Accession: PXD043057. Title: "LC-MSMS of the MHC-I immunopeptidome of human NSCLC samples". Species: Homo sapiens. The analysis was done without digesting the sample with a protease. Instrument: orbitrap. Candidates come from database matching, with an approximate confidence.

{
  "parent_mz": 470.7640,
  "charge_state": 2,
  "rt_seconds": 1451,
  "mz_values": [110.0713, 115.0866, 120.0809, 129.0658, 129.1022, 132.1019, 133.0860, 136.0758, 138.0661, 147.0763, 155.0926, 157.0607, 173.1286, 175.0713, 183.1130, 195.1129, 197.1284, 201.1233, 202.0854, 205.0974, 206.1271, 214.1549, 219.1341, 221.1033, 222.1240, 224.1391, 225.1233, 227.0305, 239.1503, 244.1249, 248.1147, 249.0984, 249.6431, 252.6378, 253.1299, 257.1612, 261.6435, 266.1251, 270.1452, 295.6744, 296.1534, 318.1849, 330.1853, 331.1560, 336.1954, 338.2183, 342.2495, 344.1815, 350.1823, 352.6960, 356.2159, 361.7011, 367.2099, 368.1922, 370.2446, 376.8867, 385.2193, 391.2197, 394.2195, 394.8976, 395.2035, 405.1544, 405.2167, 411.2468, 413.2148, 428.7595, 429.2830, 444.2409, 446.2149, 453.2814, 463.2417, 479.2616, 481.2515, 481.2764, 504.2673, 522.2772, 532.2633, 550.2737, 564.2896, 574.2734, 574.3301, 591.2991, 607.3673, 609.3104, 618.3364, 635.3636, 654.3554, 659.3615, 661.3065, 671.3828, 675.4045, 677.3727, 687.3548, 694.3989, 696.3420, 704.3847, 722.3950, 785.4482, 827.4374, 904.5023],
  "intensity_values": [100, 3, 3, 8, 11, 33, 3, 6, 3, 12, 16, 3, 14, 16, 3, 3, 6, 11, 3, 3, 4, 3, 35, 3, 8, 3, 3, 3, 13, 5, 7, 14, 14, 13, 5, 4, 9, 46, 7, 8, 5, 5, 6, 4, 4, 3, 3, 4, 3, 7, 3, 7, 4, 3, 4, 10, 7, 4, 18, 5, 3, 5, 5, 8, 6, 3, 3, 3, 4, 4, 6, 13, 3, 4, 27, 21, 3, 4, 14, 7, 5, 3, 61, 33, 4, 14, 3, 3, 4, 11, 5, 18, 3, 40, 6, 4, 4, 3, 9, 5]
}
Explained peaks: 110.0713 is imm. H, 132.1019 is y1+, 147.0763 is int SS-CO, 157.0607 is int SS-H2O, 175.0713 is int SS, 201.1233 is y2-H2O+, 219.1341 is y2+, 248.1147 is b2-H2O+, 249.0984 is b2-NH3+, 252.6378 is b4-H2O++, 253.1299 is b4-NH3++, 257.1612 is int QK, 261.6435 is b4++, 266.1251 is b2+, 318.1849 is b5++, 352.6960 is b6-H2O++, 361.7011 is b6++, 370.2446 is int KQI, 385.2193 is int QKQ, 394.2195 is b3+, 405.2167 is b7++, 504.2673 is b4-H2O+, 522.2772 is b4+, 607.3673 is a5+, 618.3364 is b5-NH3+, 635.3636 is b5+, 675.4045 is y6+, 694.3989 is a6+, 704.3847 is b6-H2O+, 722.3950 is b6+, 785.4482 is y7-H2O+
Candidates, best first:
- HQKQISSL 99%
Modifications: none; Calculated mass: 939.5138 Da; Matched intensity: 57%; Bonds covered: 6 of 7; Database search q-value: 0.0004; From protein: Kinesin-1 heavy chain (KIF5B, P33176); Residues: 712-719; Precursor neutral mass: 939.513 Da